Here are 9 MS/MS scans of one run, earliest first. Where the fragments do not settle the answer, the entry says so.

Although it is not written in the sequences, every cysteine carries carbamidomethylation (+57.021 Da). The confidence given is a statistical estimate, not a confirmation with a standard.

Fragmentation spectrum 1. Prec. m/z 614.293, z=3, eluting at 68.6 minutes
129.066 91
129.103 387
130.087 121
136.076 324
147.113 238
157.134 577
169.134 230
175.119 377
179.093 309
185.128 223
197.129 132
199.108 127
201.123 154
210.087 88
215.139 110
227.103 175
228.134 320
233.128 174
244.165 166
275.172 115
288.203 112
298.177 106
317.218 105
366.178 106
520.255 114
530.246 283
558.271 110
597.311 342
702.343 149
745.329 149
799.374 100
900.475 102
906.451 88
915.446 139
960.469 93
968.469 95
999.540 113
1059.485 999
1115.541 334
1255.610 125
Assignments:
y(1) +R: 175.119
y(5): 597.311
y(7) +SD: 799.374
y(9) +PY: 1059.485
y(9) 2+: 530.246
y(11) +PV: 1255.610
b(2) +AI: 185.128
a(2): 157.134
PV-CO internal: 169.134
PV internal: 197.129
IN internal: 228.134
immonium Y: 136.076
Assignment: AINN[+0.9840]GNPVPYSDHGLDR isolated at M+1 [55%]; alternatively AIN[+0.9840]NGNPVPYSDHGLDR isolated at M+1 [10%]; alternatively AINNGN[+0.9840]PVPYSDHGLDR isolated at M+1 [10%]

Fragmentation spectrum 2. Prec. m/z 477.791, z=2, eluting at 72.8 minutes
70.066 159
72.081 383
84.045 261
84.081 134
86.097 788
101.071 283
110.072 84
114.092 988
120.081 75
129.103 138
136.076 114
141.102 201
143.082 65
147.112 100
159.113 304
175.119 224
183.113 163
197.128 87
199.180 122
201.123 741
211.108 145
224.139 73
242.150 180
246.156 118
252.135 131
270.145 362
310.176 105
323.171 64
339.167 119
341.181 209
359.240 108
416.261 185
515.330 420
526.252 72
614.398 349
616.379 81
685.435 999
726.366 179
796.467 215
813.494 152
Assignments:
y(1) +R: 175.119
y(2) +A: 246.156
y(4) +AV: 416.261
y(5) +V: 515.330
y(6) +V: 614.398
y(7) +A: 685.435
y(8) +Q: 813.494
b(2) +[+42.0106]-VQ: 270.145
b(3) +A: 341.181
y(8)-NH3: 796.467
b(2)-H2O: 252.135
b(3)-H2O: 323.171
a(1): 114.092
a(2): 242.150
immonium V: 72.081
immonium Q-NH3: 84.045
immonium Q: 101.071
Assignment: [+42.0106]-VQAVVAVAR [85%]

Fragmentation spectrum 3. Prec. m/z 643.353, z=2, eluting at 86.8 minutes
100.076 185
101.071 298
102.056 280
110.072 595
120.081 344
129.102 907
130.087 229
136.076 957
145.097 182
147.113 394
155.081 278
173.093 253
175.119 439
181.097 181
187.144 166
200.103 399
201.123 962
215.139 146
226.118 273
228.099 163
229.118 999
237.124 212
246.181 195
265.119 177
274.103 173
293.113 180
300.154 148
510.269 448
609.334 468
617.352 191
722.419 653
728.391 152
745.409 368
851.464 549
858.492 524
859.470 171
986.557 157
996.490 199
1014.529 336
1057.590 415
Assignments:
y(1) +K: 147.113
y(2) +V: 246.181
y(5) +ELQ[+0.9840]: 617.352
y(6) +Q: 745.409
y(7) +L: 858.492
y(8) +Q: 986.557
y(9) +A: 1057.590
b(2) +VE: 229.118
b(3) +A: 300.154
y(1)-H2O: 129.102
y(1)-NH3: 130.087
a(2): 201.123
immonium Q: 101.071
immonium E: 102.056
Assignment: VEAQLQELQ[+0.9840]VK [95%]

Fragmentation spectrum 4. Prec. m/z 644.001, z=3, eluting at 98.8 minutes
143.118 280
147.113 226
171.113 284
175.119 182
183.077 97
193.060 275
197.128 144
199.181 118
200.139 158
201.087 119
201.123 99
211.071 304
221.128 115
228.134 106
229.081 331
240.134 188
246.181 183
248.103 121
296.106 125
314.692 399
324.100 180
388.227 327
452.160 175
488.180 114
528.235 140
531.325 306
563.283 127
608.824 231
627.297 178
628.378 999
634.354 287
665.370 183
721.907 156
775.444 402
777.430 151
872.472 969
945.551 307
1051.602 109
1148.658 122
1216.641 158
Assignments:
y(1) +K: 147.113
y(2) +V: 246.181
y(8): 872.472
y(11) +SEK: 1216.641
y(11) 2+: 608.824
y(12) 2+ +I: 665.370
y(13) 2+ +L: 721.907
b(2) +[+42.0106]-EG: 229.081
b(4) +MQ: 488.180
y(14)-NH3 2+: 777.430
b(2)-H2O: 211.071
a(2): 201.087
AV-CO internal: 143.118
AV internal: 171.113
IS internal: 201.123
PETEAV internal: 627.297
Assignment: [+42.0106]-EGMQLISEKPETEAVVK [35%]

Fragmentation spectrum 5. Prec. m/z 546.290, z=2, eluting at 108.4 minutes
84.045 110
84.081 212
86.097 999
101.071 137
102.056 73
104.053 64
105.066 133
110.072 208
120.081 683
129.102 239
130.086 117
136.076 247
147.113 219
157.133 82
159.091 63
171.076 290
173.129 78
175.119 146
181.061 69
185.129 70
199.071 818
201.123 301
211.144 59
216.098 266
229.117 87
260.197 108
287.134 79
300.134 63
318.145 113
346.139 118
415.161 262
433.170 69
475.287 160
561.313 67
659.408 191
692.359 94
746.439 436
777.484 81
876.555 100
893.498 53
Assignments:
y(1) +K: 147.113
y(2) +L: 260.197
y(4) +SQ: 475.287
y(6) +LA: 659.408
y(7) +S: 746.439
b(2) +[+26.0157]-DG: 199.071
b(3) +F: 346.139
b(4) +S: 433.170
y(1)-H2O: 129.102
y(1)-NH3: 130.086
b(2)-H2O: 181.061
b(4)-H2O: 415.161
a(2): 171.076
a(3): 318.145
LA-CO internal: 157.133
SL-CO internal: 173.129
LA internal: 185.129
SL internal: 201.123
SQ internal: 216.098
ASQ internal: 287.134
immonium Q-NH3: 84.045
immonium K-NH3: 84.081
immonium L/I: 86.097
immonium Q: 101.071
immonium F: 120.081
Assignment: [+26.0157]-DGFSLASQLK [85%]

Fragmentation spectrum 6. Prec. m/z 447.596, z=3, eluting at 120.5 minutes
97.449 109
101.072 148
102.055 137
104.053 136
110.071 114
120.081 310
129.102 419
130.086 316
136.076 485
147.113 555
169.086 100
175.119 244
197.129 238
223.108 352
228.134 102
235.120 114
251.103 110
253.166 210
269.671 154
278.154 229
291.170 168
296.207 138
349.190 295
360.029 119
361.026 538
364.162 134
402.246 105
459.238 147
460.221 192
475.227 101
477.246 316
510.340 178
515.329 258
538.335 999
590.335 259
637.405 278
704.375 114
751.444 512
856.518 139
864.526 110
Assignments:
y(1) +K: 147.113
y(2) +M: 278.154
y(3) +A: 349.190
y(4) +Q: 477.246
y(5) +L: 590.335
y(6) +N: 704.375
b(2) +[+26.0157]-LR: 296.207
b(4) +LE: 538.335
b(4) 2+: 269.671
b(5) +V: 637.405
b(6) +N: 751.444
b(7) +L: 864.526
y(1)-H2O: 129.102
y(1)-NH3: 130.086
y(4)-H2O: 459.238
y(4)-NH3: 460.221
a(4): 510.340
NL internal: 228.134
immonium Q: 101.072
immonium E: 102.055
immonium M: 104.053
Assignment: [+26.0157]-LRLEVNLQAMK [75%]

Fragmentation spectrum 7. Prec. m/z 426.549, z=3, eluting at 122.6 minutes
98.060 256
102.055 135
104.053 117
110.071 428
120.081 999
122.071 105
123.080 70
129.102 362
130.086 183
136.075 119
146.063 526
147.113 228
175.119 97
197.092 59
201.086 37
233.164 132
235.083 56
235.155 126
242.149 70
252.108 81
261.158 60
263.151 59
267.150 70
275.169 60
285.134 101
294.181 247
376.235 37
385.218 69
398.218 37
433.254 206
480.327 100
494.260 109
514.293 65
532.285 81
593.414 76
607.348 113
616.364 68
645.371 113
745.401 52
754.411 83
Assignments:
y(1) +K: 147.113
y(2) +F: 294.181
y(4) +AE: 494.260
y(5) +I: 607.348
y(6) +F: 754.411
y(1)-H2O: 129.102
y(1)-NH3: 130.086
a(1): 146.063
AE internal: 201.086
FI-CO internal: 233.164
NH internal: 252.108
FI internal: 261.158
HF internal: 285.134
HFI internal: 398.218
immonium E: 102.055
immonium M: 104.053
immonium H: 110.071
immonium F: 120.081
Assignment: [+42.0106]-MVNHFIAEFK [80%]

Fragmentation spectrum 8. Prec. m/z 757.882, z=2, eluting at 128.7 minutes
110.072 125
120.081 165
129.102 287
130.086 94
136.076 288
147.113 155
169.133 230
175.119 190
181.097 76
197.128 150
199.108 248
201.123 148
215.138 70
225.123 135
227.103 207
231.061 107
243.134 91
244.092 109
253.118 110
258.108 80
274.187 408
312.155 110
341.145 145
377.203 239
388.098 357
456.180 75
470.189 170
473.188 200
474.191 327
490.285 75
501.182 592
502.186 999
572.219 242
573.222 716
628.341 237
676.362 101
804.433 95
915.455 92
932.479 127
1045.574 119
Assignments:
y(1) +K: 147.113
y(3) +TE: 377.203
y(4) +I: 490.285
y(5) +W: 676.362
y(6) +Q: 804.433
y(7) +Q: 932.479
y(8) +L: 1045.574
b(2) +[+26.0157]-EA: 227.103
b(3) +N: 341.145
b(4) +E: 470.189
y(1)-H2O: 129.102
y(1)-NH3: 130.086
y(7)-NH3: 915.455
a(2): 199.108
Assignment: [+26.0157]-EANELQQWITEK [90%]

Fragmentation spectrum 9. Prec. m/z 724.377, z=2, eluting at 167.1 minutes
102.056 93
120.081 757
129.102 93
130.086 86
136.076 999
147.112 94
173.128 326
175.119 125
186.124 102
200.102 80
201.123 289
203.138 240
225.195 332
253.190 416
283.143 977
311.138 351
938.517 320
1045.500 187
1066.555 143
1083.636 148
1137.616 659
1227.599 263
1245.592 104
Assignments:
y(2) +LA: 203.138
y(9): 938.517
y(10) +Q: 1066.555
y(11) +A: 1137.616
b(2) +YF: 311.138
b(9): 1045.500
b(11) +LS: 1245.592
b(11)-H2O: 1227.599
a(2): 283.143
TV-CO internal: 173.128
AQ internal: 200.102
TV internal: 201.123
immonium F: 120.081
immonium Y: 136.076
Assignment: YFAQEALTVLSLA and a sodium ion in place of a proton (+21.982 Da), position not fixed by the fragments [40%]

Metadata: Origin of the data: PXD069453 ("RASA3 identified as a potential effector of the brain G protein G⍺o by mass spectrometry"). Sample source (organism): Mus musculus. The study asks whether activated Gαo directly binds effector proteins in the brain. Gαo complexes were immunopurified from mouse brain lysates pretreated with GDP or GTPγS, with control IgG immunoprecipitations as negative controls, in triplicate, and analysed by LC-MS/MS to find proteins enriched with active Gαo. Recorded for this sample: material: whole brain lysate immunoprecipitate; treatment: anti-Gαo IP, GTPγS; dose: 100 µM nucleotide; extract: gel plug in-gel tryptic digest. Proteins were cut into peptides with trypsin. Note that the instrument was Q Exactive Plus.